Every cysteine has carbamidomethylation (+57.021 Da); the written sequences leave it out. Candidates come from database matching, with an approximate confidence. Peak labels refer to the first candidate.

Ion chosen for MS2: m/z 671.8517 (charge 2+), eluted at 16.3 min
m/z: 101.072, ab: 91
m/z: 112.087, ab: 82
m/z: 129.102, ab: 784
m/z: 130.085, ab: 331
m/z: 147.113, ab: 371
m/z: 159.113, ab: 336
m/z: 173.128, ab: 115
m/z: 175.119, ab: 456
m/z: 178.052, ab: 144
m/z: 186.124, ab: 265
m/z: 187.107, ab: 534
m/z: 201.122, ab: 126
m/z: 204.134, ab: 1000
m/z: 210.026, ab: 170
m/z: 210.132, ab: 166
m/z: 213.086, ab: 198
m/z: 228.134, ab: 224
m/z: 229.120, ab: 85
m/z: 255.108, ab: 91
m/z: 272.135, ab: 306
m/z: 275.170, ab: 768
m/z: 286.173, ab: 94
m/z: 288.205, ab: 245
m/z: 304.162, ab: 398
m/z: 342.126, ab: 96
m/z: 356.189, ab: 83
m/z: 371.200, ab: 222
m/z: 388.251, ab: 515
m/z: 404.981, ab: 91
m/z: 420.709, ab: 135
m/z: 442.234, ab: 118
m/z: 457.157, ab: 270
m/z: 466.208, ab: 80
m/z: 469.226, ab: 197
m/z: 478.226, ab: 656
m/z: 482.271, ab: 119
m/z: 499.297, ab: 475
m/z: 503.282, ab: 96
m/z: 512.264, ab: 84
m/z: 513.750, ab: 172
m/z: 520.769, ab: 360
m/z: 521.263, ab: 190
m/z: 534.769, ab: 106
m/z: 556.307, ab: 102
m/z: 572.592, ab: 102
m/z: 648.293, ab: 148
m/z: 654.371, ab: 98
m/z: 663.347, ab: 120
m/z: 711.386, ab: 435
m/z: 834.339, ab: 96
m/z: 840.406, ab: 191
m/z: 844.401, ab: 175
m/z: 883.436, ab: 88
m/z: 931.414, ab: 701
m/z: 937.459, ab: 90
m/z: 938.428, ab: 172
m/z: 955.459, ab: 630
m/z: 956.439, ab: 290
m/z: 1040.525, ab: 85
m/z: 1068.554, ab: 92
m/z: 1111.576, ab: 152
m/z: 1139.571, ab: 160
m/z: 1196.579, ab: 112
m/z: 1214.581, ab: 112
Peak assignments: 147.113 (y1), 204.134 (y2), 275.170 (y3), 388.251 (y4), 503.282 (y5), 844.401 (y8), 272.135 (b2), 371.200 (b3), 499.297 (b4), 711.386 (b6), 356.189 (b6²⁺), 840.406 (b7), 420.709 (b7²⁺), 955.459 (b8), 478.226 (b8²⁺), 534.769 (b9²⁺), 1139.571 (b10), 1196.579 (b11), 129.102 (y1-H2O), 130.085 (y1-NH3), 186.124 (y2-H2O), 187.107 (y2-NH3), 255.108 (b2-NH3), 482.271 (b4-NH3), 938.428 (b8-NH3), 469.226 (b8-H2O²⁺), 1111.576 (a10), 663.347 (precursor-NH3²⁺), 201.122 (int DL-CO), 213.086 (int PD), 229.120 (int DL), 342.126 (int PDE), 457.157 (int PDED), 112.087 (immonium R-NH3)
Peptide call: RDVKPDEDLAGK - confident
Molecular formula: C56H95N17O21 | Explained intensity: 64% | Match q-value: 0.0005 | Protein's organism: Mus musculus | Measured neutral mass: 1341.689 Da

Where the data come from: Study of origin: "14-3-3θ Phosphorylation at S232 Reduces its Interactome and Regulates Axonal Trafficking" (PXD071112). Taxonomy: Mus musculus. The sample: material: cerebral cortex; genotype: 14-3-3θ S232A knock-in; sex: male; time: 3 months of age; extract: anti-14-3-3θ immunoprecipitation. The peptides result from digestion with trypsin. Mass spectrometer LTQ Orbitrap Velos, fragmentation HCD.